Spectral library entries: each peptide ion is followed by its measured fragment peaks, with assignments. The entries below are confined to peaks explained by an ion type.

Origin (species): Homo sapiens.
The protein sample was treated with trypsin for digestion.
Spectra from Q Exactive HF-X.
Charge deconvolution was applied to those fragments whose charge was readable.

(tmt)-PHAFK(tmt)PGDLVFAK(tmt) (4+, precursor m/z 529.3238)
(110.07, 8%) (imm H),
(120.08, 36%) (imm F),
(155.08, 2%) (int(PG)),
(230.17, 47%) (intact tag),
(232.65, 9%) (b2 2+),
(270.11, 18%) (int(PGD)),
(376.28, 31%) (y1),
(383.19, 2%) (int(PGDL)),
(436.29, 3%) (a2),
(447.31, 37%) (y2),
(464.28, 10%) (b2),
(535.32, 15%) (b3),
(576.37, 3%) (y3-H2O),
(594.38, 36%) (y3),
(627.37, 6%) (int(K(tmt)PGD)),
(654.39, 3%) (a4),
(682.39, 5%) (b4),
(693.45, 3%) (y4),
(1039.65, 58%) (b5),
(1193.72, 3%) (b7),
(1308.75, 100%) (b8),
(1393.84, 4%) (a9),
(1421.83, 12%) (b9),
(1492.91, 3%) (a10),
(1520.90, 3%) (b10)
Conf.: very strong, 99%

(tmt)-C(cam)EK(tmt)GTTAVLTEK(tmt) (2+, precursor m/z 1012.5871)
(230.17, 24%) (intact tag),
(362.21, 2%) (a1),
(376.28, 12%) (y1),
(390.20, 3%) (b1),
(491.25, 1%) (a2),
(505.32, 5%) (y2),
(519.24, 3%) (b2),
(606.37, 7%) (y3),
(719.45, 6%) (y4),
(817.99, 1%) (y11 2+),
(818.52, 2%) (y5),
(848.51, 1%) (a3),
(876.50, 4%) (b3),
(889.56, 2%) (y6),
(933.53, 2%) (b4),
(1034.57, 2%) (b5),
(1135.62, 3%) (b6),
(1148.68, 3%) (y9),
(1178.66, 2%) (a7),
(1206.66, 8%) (b7),
(1277.73, 2%) (a8),
(1305.73, 11%) (b8),
(1418.81, 7%) (b9),
(1501.85, 1%) (b10-H2O),
(1505.93, 5%) (y10),
(1519.86, 3%) (b10),
(1630.89, 1%) (b11-H2O),
(1648.90, 4%) (b11),
(2024.17, 100%) (precursor)
Conf.: very strong, 99%

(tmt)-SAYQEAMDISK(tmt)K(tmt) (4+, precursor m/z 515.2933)
(101.07, 19%) (imm Q),
(102.06, 23%) (imm E),
(104.05, 14%) (imm M),
(136.08, 59%) (imm Y),
(201.12, 5%) (int(IS)),
(230.17, 76%) (intact tag),
(247.08, 5%) (int(MD)),
(258.11, 5%) (int(QE)),
(289.21, 4%) (a1),
(317.20, 24%) (b1),
(318.11, 4%) (int(AMD)),
(360.25, 18%) (a2),
(370.23, 4%) (b2-H2O),
(376.28, 29%) (y1),
(388.24, 100%) (b2),
(523.31, 26%) (a3),
(551.30, 100%) (b3),
(651.37, 10%) (a4),
(679.36, 58%) (b4),
(733.53, 12%) (y2),
(780.41, 7%) (a5),
(791.38, 5%) (b5-NH3),
(808.41, 40%) (b5),
(820.57, 62%) (y3),
(862.42, 3%) (b6-NH3),
(879.44, 10%) (b6),
(933.65, 78%) (y4),
(1048.68, 93%) (y5),
(1179.72, 70%) (y6),
(1250.76, 34%) (y7),
(1379.80, 14%) (y8)
Conf.: very strong, 99%

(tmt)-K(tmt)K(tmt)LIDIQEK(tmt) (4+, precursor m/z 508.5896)
(101.07, 2%) (imm Q),
(230.17, 21%) (intact tag),
(376.28, 15%) (y1),
(487.31, 2%) (y2-H2O),
(505.32, 11%) (y2),
(559.43, 3%) (a1),
(587.43, 3%) (b1),
(615.37, 2%) (y3-H2O),
(616.35, 5%) (y3-NH3),
(633.38, 6%) (y3),
(746.46, 6%) (y4),
(861.49, 2%) (y5),
(916.69, 3%) (a2),
(944.69, 5%) (b2),
(1029.78, 11%) (a3),
(1057.77, 10%) (b3),
(1142.86, 6%) (a4),
(1170.86, 6%) (b4),
(1285.88, 100%) (b5),
(1398.97, 5%) (b6),
(1499.03, 2%) (a7),
(1527.03, 4%) (b7),
(1656.07, 2%) (b8),
(2031.34, 12%) (precursor)
Conf.: very strong, 99%

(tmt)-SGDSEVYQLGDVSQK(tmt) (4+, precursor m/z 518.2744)
(101.07, 11%) (imm Q),
(102.06, 10%) (imm E),
(136.08, 100%) (imm Y),
(187.11, 7%) (int(VS)),
(230.17, 35%) (intact tag),
(244.16, 5%) (y2-NH3 2+),
(286.14, 12%) (int(LGD)),
(292.13, 24%) (int(YQ)),
(317.20, 3%) (b1),
(374.22, 4%) (b2),
(376.28, 64%) (y1),
(487.31, 19%) (y2-NH3),
(489.25, 36%) (b3),
(504.34, 26%) (y2),
(558.27, 10%) (b4-H2O),
(574.34, 8%) (y3-NH3),
(576.28, 21%) (b4),
(591.37, 34%) (y3),
(677.33, 26%) (a5),
(687.32, 6%) (b5-H2O),
(690.44, 6%) (y4),
(705.33, 81%) (b5),
(776.40, 8%) (a6),
(804.40, 39%) (b6),
(862.49, 12%) (y6),
(967.46, 8%) (b7),
(975.57, 5%) (y7),
(1095.52, 4%) (b8)
Conf.: very strong, 99%

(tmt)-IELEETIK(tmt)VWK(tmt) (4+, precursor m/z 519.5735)
(102.06, 34%) (imm E),
(159.09, 12%) (imm W),
(230.17, 100%) (intact tag),
(315.26, 13%) (a1),
(343.26, 26%) (b1),
(376.28, 54%) (y1),
(429.34, 4%) (int(K(tmt)V-CO)),
(444.30, 9%) (a2),
(457.34, 5%) (int(K(tmt)V)),
(471.35, 4%) (int(IK(tmt))),
(472.30, 78%) (b2),
(545.33, 8%) (y2-NH3),
(557.39, 10%) (a3),
(562.36, 52%) (y2),
(572.40, 9%) (int(TIK(tmt))),
(585.38, 50%) (b3),
(661.43, 24%) (y3),
(686.43, 7%) (a4),
(701.44, 4%) (int(ETIK(tmt))),
(714.43, 44%) (b4),
(748.46, 4%) (b9-H2O 2+),
(815.47, 5%) (a5),
(843.47, 22%) (b5),
(926.51, 4%) (b6-H2O),
(927.51, 4%) (b6-H2O M+1),
(944.52, 3%) (b6),
(1018.68, 62%) (y4),
(1131.77, 24%) (y5),
(1232.82, 27%) (y6),
(1343.85, 7%) (y7-H2O),
(1361.86, 13%) (y7),
(1386.86, 5%) (a8),
(1396.85, 3%) (b8-H2O),
(1414.86, 14%) (b8)
Conf.: very strong, 99%